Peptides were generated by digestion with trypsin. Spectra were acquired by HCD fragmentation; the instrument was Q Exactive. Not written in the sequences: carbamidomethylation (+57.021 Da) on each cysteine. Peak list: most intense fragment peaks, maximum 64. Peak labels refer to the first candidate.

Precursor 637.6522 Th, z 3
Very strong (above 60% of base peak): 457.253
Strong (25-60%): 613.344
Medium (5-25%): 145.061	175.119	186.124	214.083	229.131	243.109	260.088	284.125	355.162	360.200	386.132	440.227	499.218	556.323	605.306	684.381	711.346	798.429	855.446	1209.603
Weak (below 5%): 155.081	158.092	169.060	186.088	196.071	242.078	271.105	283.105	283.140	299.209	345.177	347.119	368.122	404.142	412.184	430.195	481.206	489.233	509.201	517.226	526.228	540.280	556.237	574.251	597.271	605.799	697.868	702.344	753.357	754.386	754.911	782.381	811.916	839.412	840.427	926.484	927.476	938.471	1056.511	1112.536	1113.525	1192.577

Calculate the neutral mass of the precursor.
By the relation M = (m/z − 1.00728) × 3, M is 1909.935 Da.

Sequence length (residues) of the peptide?
21 residues long.

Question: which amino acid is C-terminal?
Arginine, R.

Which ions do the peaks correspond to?
145.061: b2; 155.081: internal PG; 158.092: y1-NH3; 175.119: y1; 186.088: internal NA; 186.124: internal GK; 214.083: b3-H2O; 229.131: y4^2; 242.078: internal SGD-H2O; 243.109: internal AGN; 260.088: internal SGD; 271.105: b4-H2O; 283.140: internal PGQ; 284.125: internal PGE; 299.209: internal LGK; 347.119: internal SSGD; 355.162: internal PGEA; 360.200: y3; 386.132: b5-H2O; 404.142: b5; 412.184: internal PGEAG; 440.227: y4-NH3; 457.253: y4; 489.233: a6; 499.218: b6-H2O; 517.226: b6; 526.228: internal PGEAGN; 556.237: b7-H2O; 556.323: y5; 574.251: b7; 605.306: y13^2; 613.344: y6; 684.381: y7; 697.868: y15^2; 702.344: b8; 782.381: b9-NH3; 798.429: y8; 811.916: y17^2; 840.427: y18^2; 855.446: y9; 926.484: y10; 1056.511: b12; 1112.536: y12; 1113.525: b13; 1192.577: y13-NH3; 1209.603: y13

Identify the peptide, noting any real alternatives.
GSSGDLGKPGEAGNAGVPGQR [confident]